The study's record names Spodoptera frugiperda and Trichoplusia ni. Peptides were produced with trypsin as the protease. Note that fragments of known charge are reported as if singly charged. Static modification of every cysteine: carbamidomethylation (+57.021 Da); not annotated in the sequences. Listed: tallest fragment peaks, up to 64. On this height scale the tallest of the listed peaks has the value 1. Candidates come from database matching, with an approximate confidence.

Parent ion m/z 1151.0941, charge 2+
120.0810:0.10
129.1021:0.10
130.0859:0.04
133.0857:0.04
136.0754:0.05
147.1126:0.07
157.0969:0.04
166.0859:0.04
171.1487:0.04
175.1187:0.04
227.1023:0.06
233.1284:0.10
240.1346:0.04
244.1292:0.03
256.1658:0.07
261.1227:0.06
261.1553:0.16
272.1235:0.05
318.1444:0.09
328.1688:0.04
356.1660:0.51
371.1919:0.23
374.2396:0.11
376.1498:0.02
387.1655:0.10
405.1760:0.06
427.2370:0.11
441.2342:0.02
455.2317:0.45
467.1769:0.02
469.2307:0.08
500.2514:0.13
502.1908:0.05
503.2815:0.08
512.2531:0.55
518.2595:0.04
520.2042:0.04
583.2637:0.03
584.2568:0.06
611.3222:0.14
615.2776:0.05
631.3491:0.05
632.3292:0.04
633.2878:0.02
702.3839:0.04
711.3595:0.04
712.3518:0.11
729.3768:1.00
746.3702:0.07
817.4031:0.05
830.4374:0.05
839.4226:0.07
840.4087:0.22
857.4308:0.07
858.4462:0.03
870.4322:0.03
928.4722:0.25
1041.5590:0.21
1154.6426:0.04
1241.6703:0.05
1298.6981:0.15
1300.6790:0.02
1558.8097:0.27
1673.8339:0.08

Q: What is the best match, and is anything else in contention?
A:
#1 CIVVGVDPYGSILAQPEELNK, 99%

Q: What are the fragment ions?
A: y(1) 147.1126; y(2) 261.1553; y(3) 374.2396; y(4) 503.2815; y(5) 632.3292; y(6) 729.3768; y(7) 857.4308; y(8) 928.4722; y(9) 1041.5590; y(10) 1154.6426; y(11) 1241.6703; y(12) 1298.6981; y(14) 1558.8097; y(15) 1673.8339; y(1)-H2O 129.1021; y(1)-NH3 130.0859; y(2)-NH3 244.1292; y(6)-H2O 711.3595; y(6)-NH3 712.3518; y(7)-H2O 839.4226; y(7)-NH3 840.4087; internal-VG 157.0969; internal-PE 227.1023; internal-PY-CO 233.1284; internal-VVG 256.1658; internal-PY 261.1227; internal-GVD 272.1235; internal-PYG 318.1444; internal-VGVD 371.1919; internal-DPY 376.1498; internal-PYGS 405.1760; internal-PEEL 469.2307; internal-PYGSI 518.2595; imm(Y) 136.0754